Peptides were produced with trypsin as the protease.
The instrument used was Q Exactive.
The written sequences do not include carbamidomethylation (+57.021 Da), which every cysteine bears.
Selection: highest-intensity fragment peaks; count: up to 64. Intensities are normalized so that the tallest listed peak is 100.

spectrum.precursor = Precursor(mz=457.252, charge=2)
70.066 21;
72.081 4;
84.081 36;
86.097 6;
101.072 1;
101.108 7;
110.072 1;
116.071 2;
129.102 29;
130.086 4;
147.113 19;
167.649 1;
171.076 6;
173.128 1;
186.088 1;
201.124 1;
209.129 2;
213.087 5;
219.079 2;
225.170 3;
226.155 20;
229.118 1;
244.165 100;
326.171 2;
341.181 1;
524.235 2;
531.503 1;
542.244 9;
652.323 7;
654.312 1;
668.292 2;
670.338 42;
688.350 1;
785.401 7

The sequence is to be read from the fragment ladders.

Neutral precursor mass: 912.489 Da, from m/z 457.252 at charge 2+.

y fragments, read from the C-terminus, starting with one water and one proton (19.018):
y1 147.113: +128.095 = K
y2 244.165: +97.052 = P
y ion 688.350: +444.185 = residues left unassigned
y ion 785.401: +97.051 = P
What remains between the final y ion and the whole peptide (MH+)? 128.10 = K

For the b series, read from the N-terminus and start from a proton (1.007):
b2 226.155: +225.148 = a mass that would fit K + P
b3 341.181: +115.026 = D
b ion 670.338: +329.157 = residues left unassigned
End of the b ladder to MH+ - H2O: 225.15 = a mass that would fit K + P

Sequence with mass gaps: KPD(329.157 Da)PK.

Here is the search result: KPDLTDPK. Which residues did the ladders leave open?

- LTD: calculated 329.159, observed 329.157
Peptide mass: 912.492 Da (calculated).

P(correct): 98%
Peak assignments:
- imm. P, 70.066
- imm. K-17, 84.081
- imm. L/I, 86.097
- a1, 101.108
- y1-18, 129.102
- y1-17, 130.086
- y1, 147.113
- internal DL-28, 201.124
- b2-17, 209.129
- internal PD, 213.087
- b2, 226.155
- internal DL, 229.118
- y2, 244.165
- internal PDL, 326.171
- b3, 341.181
- internal PDLTD, 542.244
- b6-18, 652.323
- b6, 670.338
- y6, 688.350
- y7, 785.401